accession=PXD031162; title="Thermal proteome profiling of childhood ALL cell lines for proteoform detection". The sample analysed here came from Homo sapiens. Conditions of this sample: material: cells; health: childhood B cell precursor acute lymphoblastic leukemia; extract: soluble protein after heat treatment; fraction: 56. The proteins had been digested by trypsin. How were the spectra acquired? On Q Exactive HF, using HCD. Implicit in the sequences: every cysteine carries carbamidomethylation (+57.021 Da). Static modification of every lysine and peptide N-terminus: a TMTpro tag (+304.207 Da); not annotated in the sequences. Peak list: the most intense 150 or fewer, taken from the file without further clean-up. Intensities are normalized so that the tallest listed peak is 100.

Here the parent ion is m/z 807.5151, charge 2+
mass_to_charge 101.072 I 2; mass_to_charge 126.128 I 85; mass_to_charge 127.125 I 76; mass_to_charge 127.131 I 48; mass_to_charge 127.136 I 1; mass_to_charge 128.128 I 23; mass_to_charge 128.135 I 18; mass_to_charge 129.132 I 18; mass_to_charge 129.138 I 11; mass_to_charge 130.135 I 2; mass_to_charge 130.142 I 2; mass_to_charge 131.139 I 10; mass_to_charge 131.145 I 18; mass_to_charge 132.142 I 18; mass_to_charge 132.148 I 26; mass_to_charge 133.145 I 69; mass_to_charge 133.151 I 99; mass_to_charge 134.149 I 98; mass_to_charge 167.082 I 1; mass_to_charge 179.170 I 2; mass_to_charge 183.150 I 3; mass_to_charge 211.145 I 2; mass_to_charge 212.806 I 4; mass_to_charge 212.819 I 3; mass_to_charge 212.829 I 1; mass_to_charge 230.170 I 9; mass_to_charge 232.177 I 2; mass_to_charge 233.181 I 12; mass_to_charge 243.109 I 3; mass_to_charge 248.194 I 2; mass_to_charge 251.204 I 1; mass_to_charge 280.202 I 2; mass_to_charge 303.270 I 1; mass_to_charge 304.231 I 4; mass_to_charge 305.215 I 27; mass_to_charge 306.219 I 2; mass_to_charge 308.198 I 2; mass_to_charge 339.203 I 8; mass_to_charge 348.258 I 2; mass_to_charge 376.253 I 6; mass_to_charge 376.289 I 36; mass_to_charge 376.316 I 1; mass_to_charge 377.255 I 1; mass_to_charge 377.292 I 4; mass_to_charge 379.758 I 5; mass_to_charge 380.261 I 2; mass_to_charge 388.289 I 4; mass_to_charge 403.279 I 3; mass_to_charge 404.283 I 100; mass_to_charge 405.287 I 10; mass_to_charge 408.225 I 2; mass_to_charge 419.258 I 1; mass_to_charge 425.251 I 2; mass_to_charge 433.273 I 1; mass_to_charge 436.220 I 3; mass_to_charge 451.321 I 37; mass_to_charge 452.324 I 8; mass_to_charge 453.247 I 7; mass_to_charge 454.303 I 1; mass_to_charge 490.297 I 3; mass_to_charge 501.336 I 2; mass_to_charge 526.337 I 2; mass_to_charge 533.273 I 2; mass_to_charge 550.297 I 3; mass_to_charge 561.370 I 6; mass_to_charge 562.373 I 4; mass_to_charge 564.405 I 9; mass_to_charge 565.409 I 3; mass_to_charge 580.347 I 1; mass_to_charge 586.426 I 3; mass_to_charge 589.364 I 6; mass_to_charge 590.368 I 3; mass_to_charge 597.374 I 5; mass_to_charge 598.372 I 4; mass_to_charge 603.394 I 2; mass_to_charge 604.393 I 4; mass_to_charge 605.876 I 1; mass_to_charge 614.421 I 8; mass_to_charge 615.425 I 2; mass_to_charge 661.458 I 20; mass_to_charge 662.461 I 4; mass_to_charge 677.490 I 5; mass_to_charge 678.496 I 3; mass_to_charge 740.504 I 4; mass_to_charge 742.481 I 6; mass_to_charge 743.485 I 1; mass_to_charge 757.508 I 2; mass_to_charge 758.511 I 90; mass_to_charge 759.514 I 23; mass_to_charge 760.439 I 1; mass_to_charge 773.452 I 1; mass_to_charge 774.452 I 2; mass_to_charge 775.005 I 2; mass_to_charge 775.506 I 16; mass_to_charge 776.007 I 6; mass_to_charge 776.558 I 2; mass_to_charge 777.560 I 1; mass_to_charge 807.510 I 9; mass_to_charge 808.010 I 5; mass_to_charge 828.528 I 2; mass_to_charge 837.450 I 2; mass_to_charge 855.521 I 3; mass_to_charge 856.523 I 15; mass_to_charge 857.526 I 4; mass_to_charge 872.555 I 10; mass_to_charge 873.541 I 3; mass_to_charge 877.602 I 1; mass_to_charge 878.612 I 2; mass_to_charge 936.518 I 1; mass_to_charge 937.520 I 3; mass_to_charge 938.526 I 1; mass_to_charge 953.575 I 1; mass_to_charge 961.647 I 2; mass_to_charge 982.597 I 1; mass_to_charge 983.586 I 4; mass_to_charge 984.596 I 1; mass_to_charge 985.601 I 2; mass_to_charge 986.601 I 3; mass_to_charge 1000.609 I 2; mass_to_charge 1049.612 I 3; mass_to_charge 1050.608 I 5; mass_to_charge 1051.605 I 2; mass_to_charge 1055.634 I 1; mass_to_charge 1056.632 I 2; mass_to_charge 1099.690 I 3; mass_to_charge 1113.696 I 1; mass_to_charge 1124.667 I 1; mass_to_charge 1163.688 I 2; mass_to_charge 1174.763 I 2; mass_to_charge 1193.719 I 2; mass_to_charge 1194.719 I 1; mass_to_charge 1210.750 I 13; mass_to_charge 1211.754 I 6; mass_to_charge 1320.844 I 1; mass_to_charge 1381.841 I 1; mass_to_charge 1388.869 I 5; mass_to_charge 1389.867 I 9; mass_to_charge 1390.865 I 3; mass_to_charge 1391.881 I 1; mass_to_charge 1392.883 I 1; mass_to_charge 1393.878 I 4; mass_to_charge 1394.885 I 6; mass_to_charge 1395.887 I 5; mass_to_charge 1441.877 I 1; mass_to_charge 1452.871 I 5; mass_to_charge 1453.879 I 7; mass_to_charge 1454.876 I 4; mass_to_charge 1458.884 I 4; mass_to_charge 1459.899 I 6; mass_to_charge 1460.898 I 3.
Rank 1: VPLQNPPIK
Chance of being right: 99%
Mods: only the fixed ones | Chemical formula: C63[13C]14H130N14[15N]4O18 | Theoretical neutral mass: 1613.0162 Da | Explained intensity: 80%
Assignments:
b(1): 404.28
tag reporter: 133.15
tag reporter: 134.15
y(4): 758.51
tag reporter: 126.13
tag reporter: 127.13
tag reporter: 133.15
tag reporter: 127.13
y(1): 451.32
a(1): 376.29
cleaved tag: 305.22
tag reporter: 132.15
tag reporter: 128.13
y(4) 13C: 759.51
y(3): 661.46
tag reporter: 131.15
tag reporter: 129.13
tag reporter: 132.14
tag reporter: 128.14
b(5): 856.52
y(8): 1210.75
tag reporter: 129.14
b(1) 13C: 405.29
y(5): 872.56
tag reporter: 131.14
y(2): 564.41
b(3): 614.42
y(1) 13C: 452.32
internal PLQ: 339.20
internal PLQN: 453.25
y(8) 13C: 1211.75
b(4): 742.48
y(4)^2: 379.76
y(3) 13C: 662.46
b(5) 13C: 857.53
y(4)-H2O: 740.50
a(1) 13C: 377.29
y(6)-NH3: 983.59
y(5)-NH3: 855.52
internal PL-CO: 183.15
y(2) 13C: 565.41
a(3): 586.43
internal QN: 243.11
internal PLQNP: 550.30
tag reporter: 130.14
tag reporter: 130.14
y(8)-NH3: 1193.72
b(2): 501.34
internal PL: 211.15
y(4)^2 13C: 380.26
internal PPI: 308.20
b(3) 13C: 615.43
a(5): 828.53
immonium Q: 101.07
y(6): 1000.61
cleaved tag 13C: 306.22
y(8)^2: 605.88
b(4) 13C: 743.49
b(6): 953.58
y(7): 1113.70
y(8)-NH3 13C: 1194.72
tag reporter: 127.14
y(6)-NH3 13C: 984.60